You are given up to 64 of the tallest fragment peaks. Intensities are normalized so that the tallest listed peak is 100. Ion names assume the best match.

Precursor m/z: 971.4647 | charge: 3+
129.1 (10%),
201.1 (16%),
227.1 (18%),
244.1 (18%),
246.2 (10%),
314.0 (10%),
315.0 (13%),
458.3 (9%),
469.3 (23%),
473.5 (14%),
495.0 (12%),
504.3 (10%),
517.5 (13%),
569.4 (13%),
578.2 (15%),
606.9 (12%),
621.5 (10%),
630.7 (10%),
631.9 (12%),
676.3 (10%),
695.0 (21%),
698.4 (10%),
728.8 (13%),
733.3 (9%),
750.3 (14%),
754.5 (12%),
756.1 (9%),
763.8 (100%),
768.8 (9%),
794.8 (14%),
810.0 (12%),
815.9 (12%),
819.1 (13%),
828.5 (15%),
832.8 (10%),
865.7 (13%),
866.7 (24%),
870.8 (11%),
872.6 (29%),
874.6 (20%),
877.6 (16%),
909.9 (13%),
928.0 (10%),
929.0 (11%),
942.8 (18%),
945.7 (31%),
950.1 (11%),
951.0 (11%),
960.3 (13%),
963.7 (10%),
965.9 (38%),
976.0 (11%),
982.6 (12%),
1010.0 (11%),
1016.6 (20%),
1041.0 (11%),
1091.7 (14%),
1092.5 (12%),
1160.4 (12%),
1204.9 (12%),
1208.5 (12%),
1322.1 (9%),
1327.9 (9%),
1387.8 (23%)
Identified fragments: 246.2 -> y(2); 945.7 -> y(9); 1327.9 -> y(13); 763.8 -> y(15)++; 458.3 -> b(4); 874.6 -> b(8); 1016.6 -> b(10); 1387.8 -> b(13); 928.0 -> b(18)++; 870.8 -> b(17)-H2O++; 473.5 -> b(9)++ or y(9)++; 965.9 -> parent-H2O+++
Potential peptides:
  ATERDDADAAQDQPTDGPLLDLTDAAVK, probability 90%
Mods: none
Molecular formula: C120H194N34O50
Mass error: +1.4 ppm
Bond coverage: 8 of 27
Source protein: RNA polymerase sigma factor RpoD (rpoD, A0A2N9AYB8)
Measured neutral mass: 2911.372 Da
Order not fixed by the main ion series: A1-R4, D5-D8, Q11-Q13, P14-T15, D16-P18, L20-A26, V27-K28

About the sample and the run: The origin of the sample is Methylorubrum extorquens PA1. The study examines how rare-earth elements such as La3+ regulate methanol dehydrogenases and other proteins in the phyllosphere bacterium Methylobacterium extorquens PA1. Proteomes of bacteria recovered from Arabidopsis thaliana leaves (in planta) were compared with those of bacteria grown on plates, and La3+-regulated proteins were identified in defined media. Digested with trypsin. Acquisition details: instrument Orbitrap Fusion, fragmentation HCD. Low-resolution MS/MS; allow 0.5 m/z on fragment masses.